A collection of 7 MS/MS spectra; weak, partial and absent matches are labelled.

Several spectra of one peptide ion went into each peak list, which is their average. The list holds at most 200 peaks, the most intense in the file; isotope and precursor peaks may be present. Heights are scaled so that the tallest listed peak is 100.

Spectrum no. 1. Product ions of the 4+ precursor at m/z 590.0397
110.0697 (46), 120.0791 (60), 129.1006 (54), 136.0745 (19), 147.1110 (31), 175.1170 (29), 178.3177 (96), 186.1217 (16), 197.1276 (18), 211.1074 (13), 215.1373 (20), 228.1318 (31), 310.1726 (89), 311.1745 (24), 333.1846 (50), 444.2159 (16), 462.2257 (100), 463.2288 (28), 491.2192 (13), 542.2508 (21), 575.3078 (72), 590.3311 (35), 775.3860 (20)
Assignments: 175.1170 (y1 +R), 333.1846 (y3 +SA), 462.2257 (y4 +E), 575.3078 (y5 +I), 775.3860 (y7 +AE), 228.1318 (b2 +VQ), 542.2508 (b5 +GQE), 444.2159 (y4-H2O), 211.1074 (b2-NH3), 110.0697 (immonium H), 120.0791 (immonium F), 463.2288 (y4 isotope)
Candidate sequences:
1) VQGQELPESAHTASFAEIESAR	fairly confident, 90%
Elemental formula: C100H157N29O37 | Intensity explained: 54% | Protein's organism: Escherichia coli | Order taken from the database: V1-Q2, G3-E5, L6-F15, A16-E17, S20-A21

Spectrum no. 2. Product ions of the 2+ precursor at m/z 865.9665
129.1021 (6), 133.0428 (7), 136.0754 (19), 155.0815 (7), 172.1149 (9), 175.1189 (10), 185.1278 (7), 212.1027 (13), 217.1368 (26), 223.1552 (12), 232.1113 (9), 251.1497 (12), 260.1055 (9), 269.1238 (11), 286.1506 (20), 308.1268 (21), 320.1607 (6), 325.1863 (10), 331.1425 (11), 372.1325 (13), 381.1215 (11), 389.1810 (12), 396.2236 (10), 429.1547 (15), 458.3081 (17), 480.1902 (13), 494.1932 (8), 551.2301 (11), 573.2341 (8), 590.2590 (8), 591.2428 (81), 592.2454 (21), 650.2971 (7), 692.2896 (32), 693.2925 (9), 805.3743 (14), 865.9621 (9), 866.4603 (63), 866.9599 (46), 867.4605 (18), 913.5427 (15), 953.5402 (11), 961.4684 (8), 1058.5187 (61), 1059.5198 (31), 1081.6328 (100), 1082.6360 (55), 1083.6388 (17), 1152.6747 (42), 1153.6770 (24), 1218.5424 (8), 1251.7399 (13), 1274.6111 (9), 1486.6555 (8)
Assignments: 913.5427 (y8), 1081.6328 (y10 +PA), 1152.6747 (y11 +A), 1251.7399 (y12 +V), 320.1607 (b3 +VGY), 480.1902 (b4 +C[+57.0215]), 650.2971 (b6 +VA), 129.1021 (a2), 865.9621 (parent++), 331.1425 (internal-C[+57.0215]VA), 381.1215 (internal-GYC[+57.0215]), 133.0428 (immonium C(cam)), 136.0754 (immonium Y), 1082.6360 (y10 isotope), 1083.6388 (y10 2nd isotope), 1153.6770 (y11 isotope)
Candidate sequences:
1) VGYC[+57.0215]VAPAPISAEIRK	fairly confident, 90%
Elemental formula: C77H127N21O22S | Intensity explained: 34% | Protein's organism: Escherichia coli | Order taken from the database: V1-Y3, P7-A8, P9-K16

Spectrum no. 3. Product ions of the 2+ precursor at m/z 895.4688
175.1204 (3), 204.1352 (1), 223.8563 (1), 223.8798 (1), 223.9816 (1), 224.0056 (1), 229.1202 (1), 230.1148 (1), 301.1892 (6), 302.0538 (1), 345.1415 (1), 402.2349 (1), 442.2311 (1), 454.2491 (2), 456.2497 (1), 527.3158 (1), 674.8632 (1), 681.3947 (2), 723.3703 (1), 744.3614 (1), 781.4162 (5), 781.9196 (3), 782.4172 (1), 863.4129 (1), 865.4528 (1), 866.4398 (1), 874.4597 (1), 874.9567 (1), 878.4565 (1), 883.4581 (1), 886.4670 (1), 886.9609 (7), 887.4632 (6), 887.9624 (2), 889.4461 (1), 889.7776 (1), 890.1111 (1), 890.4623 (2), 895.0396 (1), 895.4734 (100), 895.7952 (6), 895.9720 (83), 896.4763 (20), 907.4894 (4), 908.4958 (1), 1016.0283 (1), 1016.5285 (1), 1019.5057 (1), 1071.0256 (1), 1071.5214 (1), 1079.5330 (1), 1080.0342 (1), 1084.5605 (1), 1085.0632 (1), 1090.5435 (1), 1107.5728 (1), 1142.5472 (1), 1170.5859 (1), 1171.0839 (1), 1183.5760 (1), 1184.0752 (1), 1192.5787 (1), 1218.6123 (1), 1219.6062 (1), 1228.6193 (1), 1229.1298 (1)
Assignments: 175.1204 (y1 +R), 681.3947 (y5), 907.4894 (y7 +PE), 454.2491 (y7++), 1107.5728 (y9 +AE), 674.8632 (y11++ +LQ), 781.4162 (y13++ +VN), 229.1202 (b2 +VE), 442.2311 (b4 +VN), 883.4581 (b8), 890.4623 (y7-NH3), 1019.5057 (y8-NH3), 1090.5435 (y9-NH3), 1218.6123 (y10-NH3), 723.3703 (y12-NH3++), 865.4528 (b8-H2O), 866.4398 (b8-NH3), 886.4670 (parent-H2O++), 886.9609 (parent-NH3++), 895.4734 (parent++), 456.2497 (internal-EVNL), 781.9196 (y13++ isotope), 782.4172 (y13++ 2nd isotope), 887.4632 (parent-NH3++ isotope), 887.9624 (parent-NH3++ 2nd isotope), 895.9720 (parent++ isotope), 896.4763 (parent++ 2nd isotope), 908.4958 (y7 isotope), 1219.6062 (y10-NH3 isotope)
Candidate sequences:
1) VEVNLQAEPEHNRVR	fairly confident, 90%
Elemental formula: C75H124N26O25 | Intensity explained: 85% | Protein's organism: Escherichia coli | Order taken from the database: V1-E2, V3-N4, L5-Q6, A7-E8, P9-E10, H11-V14

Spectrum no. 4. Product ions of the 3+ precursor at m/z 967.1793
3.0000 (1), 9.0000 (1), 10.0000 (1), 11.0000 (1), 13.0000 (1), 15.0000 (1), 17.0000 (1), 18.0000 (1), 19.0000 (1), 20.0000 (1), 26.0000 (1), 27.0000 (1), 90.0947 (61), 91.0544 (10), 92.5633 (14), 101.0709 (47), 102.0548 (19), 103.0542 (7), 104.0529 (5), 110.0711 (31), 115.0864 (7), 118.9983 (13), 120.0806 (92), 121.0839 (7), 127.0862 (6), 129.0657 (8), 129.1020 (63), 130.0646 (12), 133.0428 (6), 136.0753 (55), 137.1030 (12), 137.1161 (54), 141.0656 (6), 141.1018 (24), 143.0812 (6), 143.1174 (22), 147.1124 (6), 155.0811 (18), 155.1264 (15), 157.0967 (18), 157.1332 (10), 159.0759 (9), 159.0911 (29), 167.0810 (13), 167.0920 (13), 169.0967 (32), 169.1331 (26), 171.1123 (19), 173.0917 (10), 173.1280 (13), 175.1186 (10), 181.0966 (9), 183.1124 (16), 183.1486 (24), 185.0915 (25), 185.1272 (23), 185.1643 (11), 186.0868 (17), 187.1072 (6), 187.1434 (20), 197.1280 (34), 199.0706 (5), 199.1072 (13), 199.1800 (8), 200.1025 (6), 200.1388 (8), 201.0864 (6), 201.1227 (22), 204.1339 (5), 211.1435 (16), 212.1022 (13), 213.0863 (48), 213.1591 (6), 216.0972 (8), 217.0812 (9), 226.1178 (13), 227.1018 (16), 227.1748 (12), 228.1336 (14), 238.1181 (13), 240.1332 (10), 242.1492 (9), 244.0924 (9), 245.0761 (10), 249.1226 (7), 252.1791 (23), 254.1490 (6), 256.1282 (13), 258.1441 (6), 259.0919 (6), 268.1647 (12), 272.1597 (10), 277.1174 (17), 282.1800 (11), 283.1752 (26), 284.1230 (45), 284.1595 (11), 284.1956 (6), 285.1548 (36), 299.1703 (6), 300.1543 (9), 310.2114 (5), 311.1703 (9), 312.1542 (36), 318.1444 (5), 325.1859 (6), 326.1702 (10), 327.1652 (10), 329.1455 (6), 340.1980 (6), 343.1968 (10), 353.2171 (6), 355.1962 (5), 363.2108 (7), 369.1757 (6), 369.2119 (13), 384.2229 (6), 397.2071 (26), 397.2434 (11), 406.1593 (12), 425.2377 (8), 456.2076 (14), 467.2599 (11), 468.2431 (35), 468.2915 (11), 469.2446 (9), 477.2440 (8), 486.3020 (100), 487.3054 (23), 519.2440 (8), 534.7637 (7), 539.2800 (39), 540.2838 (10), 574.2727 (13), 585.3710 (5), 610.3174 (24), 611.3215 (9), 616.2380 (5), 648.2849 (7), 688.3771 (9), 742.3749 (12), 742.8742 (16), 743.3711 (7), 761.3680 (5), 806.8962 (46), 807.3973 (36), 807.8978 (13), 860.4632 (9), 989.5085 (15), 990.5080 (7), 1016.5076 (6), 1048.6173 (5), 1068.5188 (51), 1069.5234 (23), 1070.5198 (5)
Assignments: 147.1124 (y1 +K), 204.1339 (y2 +G), 486.3020 (y5 +PGK), 585.3710 (y6 +V), 688.3771 (y7 +C), 860.4632 (y9 +TA), 989.5085 (y10 +E), 157.0967 (b2 +VG), 285.1548 (b3 +Q), 384.2229 (b4 +V), 187.1072 (y2-NH3), 467.2599 (b5-H2O), 468.2431 (b5-NH3), 129.1020 (a2), 101.0709 (immonium Q), 102.0548 (immonium E), 159.0911 (immonium W), 469.2446 (b5-NH3 isotope), 487.3054 (y5 isotope), 990.5080 (y10 isotope)
Candidate sequences:
1) VGQVTGLAWTEVGGDLLTIETACVPGKGK	tentative, 60%
2) something else	tentative, 40%

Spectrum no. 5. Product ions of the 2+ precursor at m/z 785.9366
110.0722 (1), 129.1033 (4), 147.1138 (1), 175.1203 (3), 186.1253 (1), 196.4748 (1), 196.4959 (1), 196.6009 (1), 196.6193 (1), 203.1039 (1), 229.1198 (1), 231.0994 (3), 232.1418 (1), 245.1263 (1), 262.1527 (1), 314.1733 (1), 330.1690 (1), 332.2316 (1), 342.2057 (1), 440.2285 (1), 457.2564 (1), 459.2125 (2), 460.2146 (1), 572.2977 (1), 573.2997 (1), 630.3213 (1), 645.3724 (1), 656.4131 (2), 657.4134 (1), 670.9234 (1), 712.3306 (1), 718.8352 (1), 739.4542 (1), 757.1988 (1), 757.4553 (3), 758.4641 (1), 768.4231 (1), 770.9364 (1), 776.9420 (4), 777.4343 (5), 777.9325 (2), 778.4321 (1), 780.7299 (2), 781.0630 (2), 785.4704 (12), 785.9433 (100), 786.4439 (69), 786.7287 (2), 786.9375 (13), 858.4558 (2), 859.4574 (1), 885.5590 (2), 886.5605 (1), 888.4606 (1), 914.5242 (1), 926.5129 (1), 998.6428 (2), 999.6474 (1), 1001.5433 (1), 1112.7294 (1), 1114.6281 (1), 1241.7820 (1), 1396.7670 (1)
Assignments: 175.1203 (y1 +R), 262.1527 (y2 +S), 645.3724 (y6), 888.4606 (y8 +NE), 1001.5433 (y9 +I), 1114.6281 (y10 +I), 457.2564 (b4), 926.5129 (b8), 1396.7670 (b13), 245.1263 (y2-NH3), 440.2285 (b4-NH3), 776.9420 (parent-H2O++), 777.4343 (parent-NH3++), 785.9433 (parent++), 777.9325 (parent-NH3++ isotope), 778.4321 (parent-NH3++ 2nd isotope), 786.4439 (parent++ isotope), 786.9375 (parent++ 2nd isotope)
Candidate sequences:
1) VSNRIINEVNGISR	fairly confident, 90%
Elemental formula: C65H115N23O22 | Intensity explained: 75% | Protein's organism: Escherichia coli | Order taken from the database: V1-R4, N7-E8, V9-I12

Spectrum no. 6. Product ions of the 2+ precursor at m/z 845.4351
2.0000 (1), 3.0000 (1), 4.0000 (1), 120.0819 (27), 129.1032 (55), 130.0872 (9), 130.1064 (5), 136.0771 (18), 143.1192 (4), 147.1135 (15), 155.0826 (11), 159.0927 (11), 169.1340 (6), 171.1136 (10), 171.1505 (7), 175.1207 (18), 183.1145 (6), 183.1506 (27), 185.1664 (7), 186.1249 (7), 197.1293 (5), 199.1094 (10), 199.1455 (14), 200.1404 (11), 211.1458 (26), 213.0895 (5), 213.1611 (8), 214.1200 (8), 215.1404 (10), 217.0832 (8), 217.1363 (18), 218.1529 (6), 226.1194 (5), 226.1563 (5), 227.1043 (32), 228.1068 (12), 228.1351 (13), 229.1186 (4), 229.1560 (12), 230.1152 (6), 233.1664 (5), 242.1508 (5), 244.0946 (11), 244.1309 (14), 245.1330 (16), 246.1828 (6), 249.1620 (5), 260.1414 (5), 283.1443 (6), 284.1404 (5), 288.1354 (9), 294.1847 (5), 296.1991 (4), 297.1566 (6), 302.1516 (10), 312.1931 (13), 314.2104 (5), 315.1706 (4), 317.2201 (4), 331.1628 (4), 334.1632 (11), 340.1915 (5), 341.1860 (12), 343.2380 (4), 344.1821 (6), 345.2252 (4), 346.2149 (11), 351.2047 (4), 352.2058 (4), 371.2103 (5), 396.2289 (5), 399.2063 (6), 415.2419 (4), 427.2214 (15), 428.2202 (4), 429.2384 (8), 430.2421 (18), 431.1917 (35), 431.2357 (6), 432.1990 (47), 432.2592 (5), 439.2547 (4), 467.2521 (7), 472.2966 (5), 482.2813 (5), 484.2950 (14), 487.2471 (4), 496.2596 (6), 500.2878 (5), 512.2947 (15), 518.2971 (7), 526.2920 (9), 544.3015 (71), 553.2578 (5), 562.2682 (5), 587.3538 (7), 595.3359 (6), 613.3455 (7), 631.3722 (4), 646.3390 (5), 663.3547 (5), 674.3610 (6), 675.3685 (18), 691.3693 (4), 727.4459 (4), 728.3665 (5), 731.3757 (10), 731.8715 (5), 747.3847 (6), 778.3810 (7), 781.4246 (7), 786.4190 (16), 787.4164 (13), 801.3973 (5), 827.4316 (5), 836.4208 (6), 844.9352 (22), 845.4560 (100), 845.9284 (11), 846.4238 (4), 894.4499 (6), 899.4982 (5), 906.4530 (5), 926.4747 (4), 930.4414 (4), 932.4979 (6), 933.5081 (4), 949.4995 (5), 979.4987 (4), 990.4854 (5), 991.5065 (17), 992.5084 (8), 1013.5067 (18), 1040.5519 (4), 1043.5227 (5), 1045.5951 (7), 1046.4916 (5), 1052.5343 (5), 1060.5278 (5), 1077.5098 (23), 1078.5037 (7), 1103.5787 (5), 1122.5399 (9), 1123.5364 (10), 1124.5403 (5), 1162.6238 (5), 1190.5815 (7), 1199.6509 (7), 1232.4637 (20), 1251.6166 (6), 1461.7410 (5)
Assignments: 175.1207 (y1 +R), 663.3547 (y5), 778.3810 (y6 +D), 906.4530 (y8 +GA), 1077.5098 (y10 +GN), 1190.5815 (y11 +I), 213.1611 (b2 +VI), 314.2104 (b3 +T), 500.2878 (b4 +W), 1013.5067 (y10-CH4SO), 296.1991 (b3-H2O), 482.2813 (b4-H2O), 185.1664 (a2), 472.2966 (a4), 159.0927 (immonium W), 1078.5037 (y10 isotope)
Candidate sequences:
1) VITWIGNGADVLM[+15.9949]ER	fairly confident, 90%
Elemental formula: C74H120N20O23S | Intensity explained: 9% | Protein's organism: Escherichia coli | Order taken from the database: V1-I2, G6-N7, G8-A9, V11-E14

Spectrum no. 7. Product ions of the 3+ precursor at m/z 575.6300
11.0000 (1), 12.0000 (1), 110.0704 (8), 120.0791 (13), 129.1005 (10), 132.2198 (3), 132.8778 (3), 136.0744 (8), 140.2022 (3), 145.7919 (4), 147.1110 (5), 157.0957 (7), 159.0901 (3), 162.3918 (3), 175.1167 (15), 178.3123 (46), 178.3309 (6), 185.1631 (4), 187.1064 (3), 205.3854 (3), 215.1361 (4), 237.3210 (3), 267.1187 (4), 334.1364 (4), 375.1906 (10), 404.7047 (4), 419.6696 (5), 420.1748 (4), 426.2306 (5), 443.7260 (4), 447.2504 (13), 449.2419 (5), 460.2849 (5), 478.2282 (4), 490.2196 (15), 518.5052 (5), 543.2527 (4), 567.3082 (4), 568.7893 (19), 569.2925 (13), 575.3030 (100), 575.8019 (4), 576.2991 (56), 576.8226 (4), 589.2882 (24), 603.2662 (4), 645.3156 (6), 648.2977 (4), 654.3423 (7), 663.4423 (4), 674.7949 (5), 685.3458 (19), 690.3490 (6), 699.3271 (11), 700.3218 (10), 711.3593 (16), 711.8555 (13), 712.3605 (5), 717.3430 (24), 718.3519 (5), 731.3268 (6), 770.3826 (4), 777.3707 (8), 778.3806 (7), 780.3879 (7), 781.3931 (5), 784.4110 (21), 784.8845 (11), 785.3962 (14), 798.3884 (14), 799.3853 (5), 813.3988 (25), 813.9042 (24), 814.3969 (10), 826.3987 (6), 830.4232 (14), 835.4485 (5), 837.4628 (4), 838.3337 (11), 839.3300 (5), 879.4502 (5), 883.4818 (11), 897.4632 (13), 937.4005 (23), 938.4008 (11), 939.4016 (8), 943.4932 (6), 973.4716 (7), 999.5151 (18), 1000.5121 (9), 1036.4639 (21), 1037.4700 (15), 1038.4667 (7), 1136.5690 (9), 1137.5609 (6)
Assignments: 175.1167 (y1 +R), 999.5151 (y8), 1136.5690 (y9 +H), 568.7893 (y9++), 711.3593 (y12++ +N[+0.9840]AV), 784.8845 (y13++ +F), 813.3988 (y14++ +G), 157.0957 (b2 +VG), 490.2196 (b5 +FN[+0.9840]A), 589.2882 (b6 +V), 129.1005 (a2), 334.1364 (internal-FN[+0.9840]A), 110.0704 (immonium H), 120.0791 (immonium F), 136.0744 (immonium Y), 569.2925 (y9++ isotope), 711.8555 (y12++ isotope), 712.3605 (y12++ 2nd isotope), 785.3962 (y13++ isotope), 813.9042 (y14++ isotope), 814.3969 (y14++ 2nd isotope), 1000.5121 (y8 isotope), 1137.5609 (y9 isotope)
Candidate sequences:
1) VGFN[+0.9840]AVHGYYIQISR	confident, 99%
Elemental formula: C80H117N21O22 | Intensity explained: 30% | Protein's organism: Escherichia coli | Order taken from the database: N4-A5, G8-S14

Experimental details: Sample source (organism): Escherichia coli. These are HCD spectra.